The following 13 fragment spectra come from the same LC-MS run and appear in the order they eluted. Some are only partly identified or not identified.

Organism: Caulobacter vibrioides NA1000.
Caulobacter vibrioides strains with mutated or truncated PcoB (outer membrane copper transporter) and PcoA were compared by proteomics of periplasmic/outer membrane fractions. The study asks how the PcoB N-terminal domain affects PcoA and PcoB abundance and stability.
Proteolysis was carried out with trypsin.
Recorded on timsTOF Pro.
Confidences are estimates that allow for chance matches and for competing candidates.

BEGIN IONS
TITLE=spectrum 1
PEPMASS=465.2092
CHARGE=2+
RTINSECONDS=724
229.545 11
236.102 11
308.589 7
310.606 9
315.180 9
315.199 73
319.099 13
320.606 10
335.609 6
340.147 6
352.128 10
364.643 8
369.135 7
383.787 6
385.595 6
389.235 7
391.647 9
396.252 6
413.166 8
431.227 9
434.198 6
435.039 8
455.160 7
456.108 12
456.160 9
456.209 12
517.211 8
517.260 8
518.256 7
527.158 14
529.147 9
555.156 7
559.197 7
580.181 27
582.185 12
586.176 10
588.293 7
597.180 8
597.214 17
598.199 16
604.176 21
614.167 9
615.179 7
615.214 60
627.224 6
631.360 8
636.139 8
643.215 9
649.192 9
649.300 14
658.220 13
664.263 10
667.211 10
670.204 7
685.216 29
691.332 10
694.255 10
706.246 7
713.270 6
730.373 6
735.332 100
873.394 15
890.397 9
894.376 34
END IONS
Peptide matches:
1. GHSMSDPAK (prob. 0.90)
Precursor mass error: -3.7 ppm
Bond coverage: 3 of 8
Species: Caulobacter vibrioides
Order not shown by the fragments: G1-H2, S3-M4, S5-D6, P7-K9
Fragment ions: 315.199 (y3), 413.166 (b4), 456.209 (prec-H2O++), 517.260 (y5), 597.214 (b6-H2O), 615.214 (b6), 694.255 (b7-H2O), 735.332 (y7)

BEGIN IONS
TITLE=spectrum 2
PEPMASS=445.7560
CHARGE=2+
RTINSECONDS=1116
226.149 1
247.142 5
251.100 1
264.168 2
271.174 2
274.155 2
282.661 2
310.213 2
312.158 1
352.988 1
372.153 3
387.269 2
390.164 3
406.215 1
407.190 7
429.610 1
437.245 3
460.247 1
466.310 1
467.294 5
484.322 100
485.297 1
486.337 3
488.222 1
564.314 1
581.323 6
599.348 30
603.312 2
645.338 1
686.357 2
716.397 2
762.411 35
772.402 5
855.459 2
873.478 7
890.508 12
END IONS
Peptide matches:
1. KYDPVIR (prob. 0.99)
Precursor mass error: -5.3 ppm
Bond coverage: 6 of 6
Species: Caulobacter vibrioides
Order not shown by the fragments: none
Fragment ions: 264.168 (a2), 271.174 (y2-NH3), 274.155 (b2-H2O), 310.213 (internal PVI), 387.269 (y3), 390.164 (b3-NH3), 407.190 (b3), 437.245 (prec-NH3++), 466.310 (y4-H2O), 467.294 (y4-NH3), 484.322 (y4), 599.348 (y5), 603.312 (b5), 716.397 (b6), 762.411 (y6), 890.508 (prec)

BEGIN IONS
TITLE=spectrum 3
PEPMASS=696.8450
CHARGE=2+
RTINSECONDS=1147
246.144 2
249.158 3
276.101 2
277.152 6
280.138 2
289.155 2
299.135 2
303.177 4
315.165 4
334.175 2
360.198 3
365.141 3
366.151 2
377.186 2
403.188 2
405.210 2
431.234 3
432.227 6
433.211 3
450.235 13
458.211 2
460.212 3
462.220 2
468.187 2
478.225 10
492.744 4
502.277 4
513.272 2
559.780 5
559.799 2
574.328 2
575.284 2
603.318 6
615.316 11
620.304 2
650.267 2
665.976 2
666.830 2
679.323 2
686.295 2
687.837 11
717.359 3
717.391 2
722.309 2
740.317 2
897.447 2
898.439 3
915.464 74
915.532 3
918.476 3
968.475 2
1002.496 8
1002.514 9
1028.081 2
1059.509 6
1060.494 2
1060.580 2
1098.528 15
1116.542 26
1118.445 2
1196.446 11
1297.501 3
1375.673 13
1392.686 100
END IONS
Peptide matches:
1. YLGGSPTNTAAGGAR (prob. 0.99)
Precursor mass error: -2.8 ppm
Bond coverage: 12 of 14
Species: Caulobacter vibrioides
Order not shown by the fragments: G13-R15
Fragment ions: 249.158 (a2), 277.152 (b2), 299.135 (internal GGSP), 303.177 (y3), 315.165 (internal LGGS), 334.175 (b3), 360.198 (y4), 431.234 (y5), 450.235 (a5), 460.212 (b5-H2O), 478.225 (b5), 492.744 (y11-H2O++), 502.277 (y6), 575.284 (b6), 603.318 (y7), 615.316 (y14++), 687.837 (prec-H2O++), 717.359 (y8), 897.447 (y10-H2O), 898.439 (y10-NH3), 915.464 (y10), 1002.496 (y11), 1059.509 (y12), 1098.528 (y13-H2O), 1116.542 (y13), 1392.686 (prec)

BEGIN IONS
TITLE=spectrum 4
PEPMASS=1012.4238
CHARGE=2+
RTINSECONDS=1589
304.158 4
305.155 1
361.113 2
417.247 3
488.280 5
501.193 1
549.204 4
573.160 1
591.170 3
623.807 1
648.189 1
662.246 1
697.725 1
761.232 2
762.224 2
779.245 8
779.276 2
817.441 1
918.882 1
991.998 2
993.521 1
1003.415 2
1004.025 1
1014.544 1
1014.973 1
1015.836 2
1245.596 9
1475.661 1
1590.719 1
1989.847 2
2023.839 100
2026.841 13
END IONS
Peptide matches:
1. TSMNDDDPSEDTDIAIER (prob. 0.90)
Precursor mass error: +0.3 ppm
Bond coverage: 6 of 17
Species: Caulobacter vibrioides
Order not shown by the fragments: T1-D5, P8-D11, T12-I14, E17-R18
Fragment ions: 304.158 (y2), 417.247 (y3), 488.280 (y4), 549.204 (b5), 761.232 (b7-H2O), 762.224 (b7-NH3), 779.245 (b7), 817.441 (y7), 1003.415 (prec-H2O++), 1245.596 (y11), 1475.661 (y13), 2023.839 (prec)

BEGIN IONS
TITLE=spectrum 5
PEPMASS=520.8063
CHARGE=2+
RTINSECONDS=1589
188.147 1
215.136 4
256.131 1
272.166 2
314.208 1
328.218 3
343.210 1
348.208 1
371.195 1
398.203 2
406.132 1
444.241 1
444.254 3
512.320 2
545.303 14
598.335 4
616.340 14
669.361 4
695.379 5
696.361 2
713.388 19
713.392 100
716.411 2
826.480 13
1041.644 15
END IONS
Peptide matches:
1. TILAHALSSK (prob. 0.60)
2. another sequence or form (prob. 0.40)
Fragment ions: 215.136 (b2), 328.218 (b3), 695.379 (y7-H2O), 696.361 (y7-NH3), 713.392 (y7), 826.480 (y8)

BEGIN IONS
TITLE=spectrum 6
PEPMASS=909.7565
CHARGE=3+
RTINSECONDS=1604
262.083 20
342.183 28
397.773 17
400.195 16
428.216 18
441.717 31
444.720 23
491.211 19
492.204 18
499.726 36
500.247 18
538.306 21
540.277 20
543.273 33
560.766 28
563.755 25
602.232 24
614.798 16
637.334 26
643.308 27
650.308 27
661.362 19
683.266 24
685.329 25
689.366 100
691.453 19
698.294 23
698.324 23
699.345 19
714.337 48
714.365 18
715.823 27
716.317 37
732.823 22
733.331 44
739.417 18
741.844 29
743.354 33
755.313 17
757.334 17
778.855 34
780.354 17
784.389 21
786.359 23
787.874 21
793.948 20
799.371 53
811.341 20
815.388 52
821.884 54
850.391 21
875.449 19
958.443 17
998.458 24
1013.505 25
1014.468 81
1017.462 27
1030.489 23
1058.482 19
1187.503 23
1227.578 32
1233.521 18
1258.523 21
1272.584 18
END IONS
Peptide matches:
1. VDVNQGTTDVDSPTAAAAGGTM[Oxidation]NYVTR (prob. 0.90)
Precursor mass error: +0.8 ppm
Bond coverage: 7 of 26
Species: Caulobacter vibrioides
Order not shown by the fragments: V1-N4, Q5-T7, D9-A15, G19-T21, M22-N23, Y24-R27
Fragment ions: 400.195 (y6++), 428.216 (b4), 441.717 (y7-H2O++), 538.306 (y4), 714.337 (b7), 799.371 (y6), 815.388 (b8), 998.458 (y20-H2O++), 1014.468 (y9), 1227.578 (y12)

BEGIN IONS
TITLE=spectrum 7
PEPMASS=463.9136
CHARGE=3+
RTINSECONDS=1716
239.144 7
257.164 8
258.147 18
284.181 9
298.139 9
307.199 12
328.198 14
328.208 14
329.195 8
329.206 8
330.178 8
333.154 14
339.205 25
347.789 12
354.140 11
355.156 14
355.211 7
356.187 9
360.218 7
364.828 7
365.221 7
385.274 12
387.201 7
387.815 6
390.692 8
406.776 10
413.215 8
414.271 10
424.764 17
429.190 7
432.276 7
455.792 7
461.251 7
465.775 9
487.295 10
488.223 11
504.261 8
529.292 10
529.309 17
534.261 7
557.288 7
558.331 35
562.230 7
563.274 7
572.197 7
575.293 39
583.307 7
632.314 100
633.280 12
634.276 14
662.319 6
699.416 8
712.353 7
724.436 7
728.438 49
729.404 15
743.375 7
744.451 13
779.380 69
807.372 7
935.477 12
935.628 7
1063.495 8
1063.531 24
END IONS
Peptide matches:
1. AGVVGAGVFGGYHAK (prob. 0.90)
Precursor mass error: -0.8 ppm
Bond coverage: 6 of 14
Species: Caulobacter vibrioides
Order not shown by the fragments: A1-V4, G5-A6, G7-V8, G11-Y12, H13-K15
Fragment ions: 355.211 (y3), 429.190 (internal GYHA), 575.293 (y5), 632.314 (y6), 779.380 (y7), 935.477 (y9), 1063.531 (y11)

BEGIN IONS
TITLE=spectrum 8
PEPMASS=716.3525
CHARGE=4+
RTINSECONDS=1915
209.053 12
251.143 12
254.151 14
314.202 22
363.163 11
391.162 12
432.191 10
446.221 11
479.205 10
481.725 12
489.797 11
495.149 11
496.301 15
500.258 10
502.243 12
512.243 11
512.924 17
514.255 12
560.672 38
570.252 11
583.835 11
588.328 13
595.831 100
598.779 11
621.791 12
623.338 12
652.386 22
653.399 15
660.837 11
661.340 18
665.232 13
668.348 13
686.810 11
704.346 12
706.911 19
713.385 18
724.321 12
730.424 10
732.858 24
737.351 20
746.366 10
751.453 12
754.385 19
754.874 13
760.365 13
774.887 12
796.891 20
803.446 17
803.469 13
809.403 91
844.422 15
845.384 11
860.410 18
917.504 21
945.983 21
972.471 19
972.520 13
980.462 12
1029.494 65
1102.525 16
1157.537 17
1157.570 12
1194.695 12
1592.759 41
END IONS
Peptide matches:
1. EYVGHGHTVIVQSGAGLGAGYADDVYVK (prob. 0.90)
Precursor mass error: -6.1 ppm
Bond coverage: 10 of 27
Species: Caulobacter vibrioides
Order not shown by the fragments: E1-V9, I10-Q12, A15-G16, G18-A19, A22-D23, D24-K28
Fragment ions: 363.163 (internal AGYA), 432.191 (b8-H2O++), 481.725 (b9-H2O++), 623.338 (y5), 660.837 (b12++), 704.346 (b13++), 732.858 (b14++), 796.891 (b16++), 809.403 (y7), 844.422 (b17-H2O++), 945.983 (b20++), 972.471 (y8), 980.462 (b9), 1029.494 (y9), 1157.537 (y11), 1592.759 (b16)

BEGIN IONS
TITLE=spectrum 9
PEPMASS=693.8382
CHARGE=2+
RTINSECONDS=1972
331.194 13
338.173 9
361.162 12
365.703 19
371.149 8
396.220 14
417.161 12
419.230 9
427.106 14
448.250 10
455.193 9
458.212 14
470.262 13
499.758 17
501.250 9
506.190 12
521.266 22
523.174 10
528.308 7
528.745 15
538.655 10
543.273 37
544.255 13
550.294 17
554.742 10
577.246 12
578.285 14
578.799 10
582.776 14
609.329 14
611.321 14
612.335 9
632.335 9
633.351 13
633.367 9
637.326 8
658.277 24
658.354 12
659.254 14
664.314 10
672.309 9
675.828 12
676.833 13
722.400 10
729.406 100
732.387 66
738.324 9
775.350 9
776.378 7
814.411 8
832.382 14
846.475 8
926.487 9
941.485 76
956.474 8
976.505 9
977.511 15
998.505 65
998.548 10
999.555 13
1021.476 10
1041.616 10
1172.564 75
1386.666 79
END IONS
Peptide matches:
1. VDSSGPDPLAC[Carbamidomethyl]IR (prob. 0.90)
Precursor mass error: +0.7 ppm
Bond coverage: 5 of 12
Species: Caulobacter vibrioides
Order not shown by the fragments: V1-D2, P6-D7, P8-R13
Fragment ions: 499.758 (y9++), 543.273 (y10++), 729.406 (y6), 941.485 (y8), 998.505 (y9), 1172.564 (y11), 1386.666 (prec)

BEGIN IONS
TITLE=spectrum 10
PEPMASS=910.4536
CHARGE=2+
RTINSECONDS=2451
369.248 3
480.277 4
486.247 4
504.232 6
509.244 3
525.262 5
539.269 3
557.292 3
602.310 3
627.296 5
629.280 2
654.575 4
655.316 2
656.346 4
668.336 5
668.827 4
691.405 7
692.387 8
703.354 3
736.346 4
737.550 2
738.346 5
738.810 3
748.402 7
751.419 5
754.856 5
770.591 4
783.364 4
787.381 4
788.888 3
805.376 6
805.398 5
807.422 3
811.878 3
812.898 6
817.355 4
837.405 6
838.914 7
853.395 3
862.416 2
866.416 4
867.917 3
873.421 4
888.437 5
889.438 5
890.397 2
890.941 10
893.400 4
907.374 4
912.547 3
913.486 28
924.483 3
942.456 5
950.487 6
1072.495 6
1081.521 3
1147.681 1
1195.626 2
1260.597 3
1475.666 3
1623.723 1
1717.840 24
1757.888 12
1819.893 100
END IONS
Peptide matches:
1. TPPGWSLMAMGPPNHVK (prob. 0.90)
Precursor mass error: +0.9 ppm
Bond coverage: 5 of 16
Species: Caulobacter vibrioides
Order not shown by the fragments: T1-W5, S6-L7, A9-M10, G11-V16
Fragment ions: 539.269 (b5), 748.402 (y7), 837.405 (b16++), 862.416 (y8-NH3), 950.487 (y9), 1072.495 (b10), 1081.521 (y10), 1819.893 (prec)

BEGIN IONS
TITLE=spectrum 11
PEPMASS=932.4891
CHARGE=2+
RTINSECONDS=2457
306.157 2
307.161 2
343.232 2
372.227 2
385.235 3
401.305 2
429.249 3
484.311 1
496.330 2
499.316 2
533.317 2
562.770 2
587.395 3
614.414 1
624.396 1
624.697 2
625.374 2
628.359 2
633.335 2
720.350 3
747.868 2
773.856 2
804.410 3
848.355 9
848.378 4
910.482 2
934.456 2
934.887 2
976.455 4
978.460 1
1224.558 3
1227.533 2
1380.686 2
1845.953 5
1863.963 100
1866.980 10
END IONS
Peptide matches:
1. TIGVLGVTFKPNTDDMR (prob. 0.90)
Precursor mass error: +4.1 ppm
Bond coverage: 5 of 16
Order not shown by the fragments: T1-L5, G6-V7, T8-F9, P11-D15, M16-R17
Fragment ions: 306.157 (y2), 484.311 (b5), 848.355 (y7), 976.455 (y8), 1224.558 (y10), 1863.963 (prec)

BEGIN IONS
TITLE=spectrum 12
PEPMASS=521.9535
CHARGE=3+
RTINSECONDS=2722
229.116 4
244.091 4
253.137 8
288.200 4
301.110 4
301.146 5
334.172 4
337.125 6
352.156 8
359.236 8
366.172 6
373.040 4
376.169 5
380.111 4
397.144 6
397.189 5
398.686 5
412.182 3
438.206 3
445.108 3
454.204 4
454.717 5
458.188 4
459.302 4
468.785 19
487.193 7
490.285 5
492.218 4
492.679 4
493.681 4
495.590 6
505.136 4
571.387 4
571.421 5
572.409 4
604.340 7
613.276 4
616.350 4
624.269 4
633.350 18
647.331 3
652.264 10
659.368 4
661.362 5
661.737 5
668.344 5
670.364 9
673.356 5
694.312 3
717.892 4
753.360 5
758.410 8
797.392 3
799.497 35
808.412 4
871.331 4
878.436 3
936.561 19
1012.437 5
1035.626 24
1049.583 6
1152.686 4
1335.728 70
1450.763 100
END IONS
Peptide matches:
1. LDAGGDVHDLLVAIR (prob. 0.99)
Precursor mass error: -1.9 ppm
Bond coverage: 9 of 14
Species: Caulobacter vibrioides
Order not shown by the fragments: A3-G4, G5-D6, D9-L10, L11-V12, I14-R15
Fragment ions: 229.116 (b2), 244.091 (internal DAG), 288.200 (y2), 301.110 (internal DAGG), 352.156 (internal DVH), 359.236 (y3), 366.172 (internal HDL), 468.785 (y8++), 571.387 (y5), 604.340 (y11++), 659.368 (y13-H2O++), 799.497 (y7), 936.561 (y8), 1035.626 (y9), 1335.728 (y13), 1450.763 (y14)

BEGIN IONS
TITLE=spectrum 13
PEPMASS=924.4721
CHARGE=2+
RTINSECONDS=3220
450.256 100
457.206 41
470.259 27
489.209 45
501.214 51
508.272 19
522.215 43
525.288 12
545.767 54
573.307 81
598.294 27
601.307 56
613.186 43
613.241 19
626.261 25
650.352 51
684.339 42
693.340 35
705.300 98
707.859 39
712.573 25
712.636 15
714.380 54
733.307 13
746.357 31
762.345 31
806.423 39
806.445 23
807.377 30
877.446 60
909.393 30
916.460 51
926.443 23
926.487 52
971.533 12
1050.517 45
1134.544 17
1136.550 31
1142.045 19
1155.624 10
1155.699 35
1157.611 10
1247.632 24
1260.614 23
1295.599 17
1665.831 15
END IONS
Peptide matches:
1. ALMGEVIEQALNETTTK (prob. 0.90)
Precursor mass error: -2.7 ppm
Bond coverage: 6 of 16
Species: Caulobacter vibrioides
Order not shown by the fragments: A1-V6, E8-Q9, N12-E13, T14-K17
Fragment ions: 450.256 (y4), 470.259 (internal VIEQ), 573.307 (a6), 601.307 (b6), 693.340 (y6), 714.380 (b7), 806.423 (y7), 877.446 (y8), 1134.544 (y10), 1155.624 (b11), 1247.632 (y11)